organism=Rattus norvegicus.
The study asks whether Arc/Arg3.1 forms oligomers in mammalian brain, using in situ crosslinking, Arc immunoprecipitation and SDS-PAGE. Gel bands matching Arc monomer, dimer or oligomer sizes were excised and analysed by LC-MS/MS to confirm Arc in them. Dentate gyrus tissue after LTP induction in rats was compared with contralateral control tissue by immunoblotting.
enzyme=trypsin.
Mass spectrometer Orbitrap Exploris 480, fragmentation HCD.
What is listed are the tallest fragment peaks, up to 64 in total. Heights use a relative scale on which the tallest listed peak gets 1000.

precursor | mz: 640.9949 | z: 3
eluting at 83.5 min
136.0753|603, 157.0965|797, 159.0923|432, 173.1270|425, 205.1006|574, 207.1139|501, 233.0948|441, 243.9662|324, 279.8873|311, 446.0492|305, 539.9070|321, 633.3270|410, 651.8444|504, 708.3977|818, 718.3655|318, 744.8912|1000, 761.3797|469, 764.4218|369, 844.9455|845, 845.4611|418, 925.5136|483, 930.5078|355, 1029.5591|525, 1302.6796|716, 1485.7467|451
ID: TMSLWSWVNRPSELSK
Confidence: 90%
Chemical formula: C86H133N23O25S
Calculated mass: 1919.9564 Da
Precursor mass error: +3.4 ppm
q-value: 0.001
Species: Rattus norvegicus
Measured neutral mass: 1919.963 Da
Order taken from the database: T1-M2, S3-L4, S6-W7, N9-K16
Peak identities: 744.8912 y12++, 844.9455 y14++, 1302.6796 y11, 205.1006 a2, 1029.5591 y9, 651.8444 y11++, 233.0948 b2, 159.0923 imm. W, 930.5078 y8